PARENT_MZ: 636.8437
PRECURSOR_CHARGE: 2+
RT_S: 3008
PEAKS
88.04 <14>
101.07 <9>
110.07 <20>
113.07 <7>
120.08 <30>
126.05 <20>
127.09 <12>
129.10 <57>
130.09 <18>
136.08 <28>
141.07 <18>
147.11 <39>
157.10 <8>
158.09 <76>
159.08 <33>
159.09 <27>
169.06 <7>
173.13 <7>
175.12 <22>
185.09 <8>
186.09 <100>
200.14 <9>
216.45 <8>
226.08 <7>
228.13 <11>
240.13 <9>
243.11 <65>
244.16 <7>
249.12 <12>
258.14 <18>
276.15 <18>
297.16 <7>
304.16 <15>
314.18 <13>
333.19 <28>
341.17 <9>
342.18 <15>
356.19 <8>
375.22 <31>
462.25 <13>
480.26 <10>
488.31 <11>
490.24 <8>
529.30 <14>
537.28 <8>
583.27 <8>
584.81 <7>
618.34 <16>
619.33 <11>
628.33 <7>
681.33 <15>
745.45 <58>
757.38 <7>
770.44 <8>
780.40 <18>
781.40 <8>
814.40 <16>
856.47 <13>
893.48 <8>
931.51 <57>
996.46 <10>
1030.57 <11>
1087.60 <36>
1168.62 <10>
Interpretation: NAGVE[+57.0215]GSLIVEK
Confidence: favoured
Fragment matches: 186.09 is b2 | 158.09 is a2 | 243.11 is b3 | 745.45 is y7 | 129.10 is y1-H2O | 931.51 is y8 | 147.11 is y1 | 1087.60 is y10 | 375.22 is y3 | 258.14 is y2-H2O | 276.15 is y2 | 130.09 is y1-NH3 | 342.18 is b4 | 314.18 is a4 | 488.31 is y4 | 1030.57 is y9 | 228.13 is int. AGV | 157.10 is int. GV | 628.33 is precursor-NH3++ | 226.08 is b3-NH3 | 169.06 is b2-NH3

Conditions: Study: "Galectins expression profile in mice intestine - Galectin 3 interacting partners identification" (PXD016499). The origin of the sample is Mus musculus. Conditions of this sample: strain: C57BL/6; material: jejunum enterocytes. The peptides result from digestion with trypsin. The fragmentation method was HCD.